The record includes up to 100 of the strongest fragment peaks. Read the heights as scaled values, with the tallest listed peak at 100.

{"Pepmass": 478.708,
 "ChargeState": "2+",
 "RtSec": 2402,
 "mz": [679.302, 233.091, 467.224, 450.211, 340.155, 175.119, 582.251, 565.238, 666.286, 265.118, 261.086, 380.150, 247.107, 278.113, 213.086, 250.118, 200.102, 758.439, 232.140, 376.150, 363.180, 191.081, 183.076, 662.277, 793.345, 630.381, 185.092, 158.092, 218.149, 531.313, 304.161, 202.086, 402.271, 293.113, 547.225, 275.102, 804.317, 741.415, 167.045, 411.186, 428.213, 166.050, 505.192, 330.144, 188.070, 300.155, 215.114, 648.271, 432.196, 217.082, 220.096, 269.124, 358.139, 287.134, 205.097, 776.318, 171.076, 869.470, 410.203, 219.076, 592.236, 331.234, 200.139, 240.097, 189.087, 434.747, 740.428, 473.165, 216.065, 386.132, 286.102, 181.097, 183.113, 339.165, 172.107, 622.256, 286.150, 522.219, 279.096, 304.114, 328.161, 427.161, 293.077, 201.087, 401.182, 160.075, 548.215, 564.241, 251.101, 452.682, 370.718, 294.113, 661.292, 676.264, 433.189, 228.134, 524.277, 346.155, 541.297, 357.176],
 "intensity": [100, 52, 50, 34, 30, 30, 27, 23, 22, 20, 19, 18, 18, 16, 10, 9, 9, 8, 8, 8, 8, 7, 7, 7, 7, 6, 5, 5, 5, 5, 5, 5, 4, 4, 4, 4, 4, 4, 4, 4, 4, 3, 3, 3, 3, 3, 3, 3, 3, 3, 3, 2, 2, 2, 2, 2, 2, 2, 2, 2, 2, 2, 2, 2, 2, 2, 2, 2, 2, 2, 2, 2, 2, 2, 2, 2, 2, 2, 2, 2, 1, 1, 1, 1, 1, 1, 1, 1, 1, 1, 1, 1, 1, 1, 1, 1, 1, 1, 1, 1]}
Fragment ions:
  158.09 y1-NH3
  175.12 y1
  185.09 internal-PD-CO
  213.09 internal-PD
  250.12 a2
  251.10 internal-DY-CO
  261.09 b2-NH3
  278.11 b2
  279.10 internal-DY
  286.15 y2-H2O
  287.13 y2-NH3
  304.16 y2
  340.16 y5(2+)
  358.14 b3-NH3
  376.15 internal-PDY
  467.22 y3
  473.17 b4-NH3
  505.19 internal-PDYE
  564.24 y4-H2O
  582.25 y4
  661.29 y5-H2O
  662.28 y5-NH3
  679.30 y5
  776.32 y6-NH3
  793.35 y6
Rank 1: YNPDYER [99%]
Elemental formula: C42H57N11O15
Theoretical neutral mass: 955.4036 Da
Explained intensity: 48%
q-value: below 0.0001
Protein match: NDP-polyphosphate phosphotransferase 1 (SPO0224, Q5LX16)
Position in protein: 286-292
Species: Ruegeria pomeroyi
Neutral mass: 955.401 Da
Order not fixed by the main ion series: none
Probable second peptide in the scan: EYTDSMGR, 2+, precursor 479.70. Ions: y2 232.14, b2 293.11, y3 363.18, y4 450.21, y5 565.24, y6 666.29

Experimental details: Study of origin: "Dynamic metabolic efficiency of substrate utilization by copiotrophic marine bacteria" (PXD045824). The study covers Alteromonas macleodii and Ruegeria pomeroyi DSS-3. Recorded for this sample: strain: DSS-3; material: cells; medium: acetate. The digestion used trypsin. MS instrument: Orbitrap Fusion.